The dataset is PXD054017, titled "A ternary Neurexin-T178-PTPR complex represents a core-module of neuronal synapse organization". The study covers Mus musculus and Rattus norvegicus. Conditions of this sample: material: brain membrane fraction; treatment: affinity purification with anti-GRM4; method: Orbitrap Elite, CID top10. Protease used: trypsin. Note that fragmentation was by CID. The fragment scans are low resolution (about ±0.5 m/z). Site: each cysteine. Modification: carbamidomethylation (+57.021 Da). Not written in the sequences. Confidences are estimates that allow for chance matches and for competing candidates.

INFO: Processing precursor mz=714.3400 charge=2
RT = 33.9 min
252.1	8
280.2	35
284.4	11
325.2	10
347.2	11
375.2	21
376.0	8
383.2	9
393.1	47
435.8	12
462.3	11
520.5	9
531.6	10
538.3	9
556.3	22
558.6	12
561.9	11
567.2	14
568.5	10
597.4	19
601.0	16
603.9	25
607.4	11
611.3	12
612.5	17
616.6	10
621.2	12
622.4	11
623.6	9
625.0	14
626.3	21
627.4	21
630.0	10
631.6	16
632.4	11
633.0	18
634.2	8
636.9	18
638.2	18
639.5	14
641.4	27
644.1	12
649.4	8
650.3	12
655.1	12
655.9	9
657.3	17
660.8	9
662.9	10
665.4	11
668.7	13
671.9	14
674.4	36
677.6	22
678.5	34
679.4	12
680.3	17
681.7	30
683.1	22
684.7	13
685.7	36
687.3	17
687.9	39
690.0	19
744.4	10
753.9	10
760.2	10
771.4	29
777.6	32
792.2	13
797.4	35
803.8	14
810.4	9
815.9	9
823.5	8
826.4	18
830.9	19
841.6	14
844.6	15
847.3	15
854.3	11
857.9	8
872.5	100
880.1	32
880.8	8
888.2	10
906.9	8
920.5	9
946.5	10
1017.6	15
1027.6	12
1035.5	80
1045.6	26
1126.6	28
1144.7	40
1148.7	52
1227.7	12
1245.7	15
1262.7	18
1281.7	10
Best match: (fo)-HNLYTCEVVHK
Match probability: 75%
Neutral mass: 1426.665 Da
Assigned peaks:
- 252.1: a2
- 280.2: b2
- 375.2: b3-H2O
- 383.2: y3
- 393.1: b3
- 538.3: b4-H2O
- 556.3: b4
- 657.3: b5
- 771.4: y6
- 872.5: y7
- 946.5: b7
- 1017.6: y8-H2O or a8
- 1035.5: y8
- 1045.6: b8
- 1126.6: b9-H2O
- 1144.7: b9
- 1148.7: y9
- 1245.7: y10-NH3
- 1262.7: y10
- 1281.7: b10